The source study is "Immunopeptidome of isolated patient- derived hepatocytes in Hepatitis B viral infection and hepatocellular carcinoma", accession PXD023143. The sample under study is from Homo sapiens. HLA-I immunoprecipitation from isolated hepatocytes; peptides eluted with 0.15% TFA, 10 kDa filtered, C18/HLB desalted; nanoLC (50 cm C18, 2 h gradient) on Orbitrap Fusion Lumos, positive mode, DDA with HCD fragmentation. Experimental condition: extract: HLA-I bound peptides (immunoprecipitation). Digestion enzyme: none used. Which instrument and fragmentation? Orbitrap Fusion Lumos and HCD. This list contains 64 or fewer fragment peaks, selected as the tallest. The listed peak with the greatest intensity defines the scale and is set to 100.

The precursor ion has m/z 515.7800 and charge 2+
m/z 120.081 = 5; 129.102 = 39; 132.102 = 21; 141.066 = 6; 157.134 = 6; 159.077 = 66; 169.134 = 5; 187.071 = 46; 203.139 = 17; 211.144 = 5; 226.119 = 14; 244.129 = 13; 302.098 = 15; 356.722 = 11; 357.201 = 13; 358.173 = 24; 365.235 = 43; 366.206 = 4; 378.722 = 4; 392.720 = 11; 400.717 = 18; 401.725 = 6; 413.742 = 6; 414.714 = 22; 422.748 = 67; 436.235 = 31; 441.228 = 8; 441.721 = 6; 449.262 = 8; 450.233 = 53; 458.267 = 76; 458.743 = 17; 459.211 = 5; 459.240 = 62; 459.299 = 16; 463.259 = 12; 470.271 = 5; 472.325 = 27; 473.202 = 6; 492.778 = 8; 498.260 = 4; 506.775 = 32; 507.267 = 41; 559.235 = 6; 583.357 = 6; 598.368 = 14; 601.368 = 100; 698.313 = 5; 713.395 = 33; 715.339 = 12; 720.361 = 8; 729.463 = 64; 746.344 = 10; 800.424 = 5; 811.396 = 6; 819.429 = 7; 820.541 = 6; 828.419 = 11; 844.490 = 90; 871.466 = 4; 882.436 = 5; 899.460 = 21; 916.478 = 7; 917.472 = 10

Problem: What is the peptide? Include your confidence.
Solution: DADKERLAI
Match probability: 99%

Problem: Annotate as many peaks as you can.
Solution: y1 (132.10), y2 (203.14), y4 (472.33), y5 (601.37), y6 (729.46), y6(2+) (365.24), y7 (844.49), y7(2+) (422.75), y8(2+) (458.27), b2 (187.07), b3 (302.10), b5 (559.24), b6 (715.34), b6(2+) (358.17), b7 (828.42), b7(2+) (414.71), b8 (899.46), b8(2+) (450.23), y5-H2O (583.36), y6-NH3(2+) (356.72), y7-H2O(2+) (413.74), y8-H2O(2+) (449.26), b6-NH3 (698.31), b7-NH3 (811.40), b8-NH3 (882.44), b8-H2O(2+) (441.23), b8-NH3(2+) (441.72), a2 (159.08), a7 (800.42), a8 (871.47), parent-H2O(2+) (506.78), parent-NH3(2+) (507.27), int. DK (244.13), int. ERLA (470.27)

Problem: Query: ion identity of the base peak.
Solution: Identity of m/z 601.368: y5 - the last 5 residues (ERLAI), charge 1+.

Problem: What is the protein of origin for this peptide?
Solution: Alpha-actinin-1 (ACTN1, P12814), residues 560 to 568.